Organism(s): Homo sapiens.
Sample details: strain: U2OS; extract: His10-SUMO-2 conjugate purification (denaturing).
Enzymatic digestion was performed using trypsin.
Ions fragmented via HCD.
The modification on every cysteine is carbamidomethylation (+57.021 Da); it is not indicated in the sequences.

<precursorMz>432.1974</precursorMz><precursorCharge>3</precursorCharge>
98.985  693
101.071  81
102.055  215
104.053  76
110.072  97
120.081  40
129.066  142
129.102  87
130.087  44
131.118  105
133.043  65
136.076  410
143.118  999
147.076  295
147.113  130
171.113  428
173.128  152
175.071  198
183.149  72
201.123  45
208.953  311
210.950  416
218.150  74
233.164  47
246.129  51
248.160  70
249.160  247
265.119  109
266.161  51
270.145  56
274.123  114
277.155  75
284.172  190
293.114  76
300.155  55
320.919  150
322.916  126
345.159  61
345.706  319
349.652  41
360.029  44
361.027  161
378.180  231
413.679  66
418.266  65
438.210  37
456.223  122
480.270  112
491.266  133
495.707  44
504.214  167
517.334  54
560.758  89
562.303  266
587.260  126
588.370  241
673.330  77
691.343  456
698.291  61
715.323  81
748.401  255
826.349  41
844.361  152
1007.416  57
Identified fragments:
| m/z | ion |
|---|---|
| 136.076 | imm. Y |
| 147.076 | a2 |
| 102.055 | imm. E |
| 175.071 | b2 |
| 284.172 | y2 |
| 504.214 | y8²⁺ |
| 844.361 | y7 |
| 147.113 | y1 |
| 587.260 | y5 |
| 456.223 | y4 |
| 110.072 | imm. H |
| 560.758 | y9²⁺ |
| 129.102 | y1-H2O |
| 715.323 | y6 |
| 101.071 | imm. Q |
| 104.053 | imm. M |
| 413.679 | y7-H2O²⁺ |
| 698.291 | y6-NH3 |
| 1007.416 | y8 |
| 270.145 | b3-H2O |
| 266.161 | y2-H2O |
| 130.087 | y1-NH3 |
| 495.707 | y8-NH3²⁺ |
| 826.349 | y7-H2O |
| 349.652 | y6-NH3²⁺ |
| 438.210 | y4-H2O |
Candidate peptides:
1) SSLYEQMGDHK [confident]
Mods: none | Elemental formula: C54H83N15O20S | Calculated mass: 1293.5660 Da | Protein: General transcription factor 3C polypeptide 3 (GTF3C3, Q9Y5Q9) | Protein's organism: Homo sapiens | Neutral mass: 1293.570 Da | Order not fixed by the main ion series: G8-D9
Apparently also in the isolation window: ICAVGITK (2+, m/z 431.25): y2 248.160, b2 274.123, b3 345.159, y4 418.266, y5 517.334, y6 588.370, y7 748.401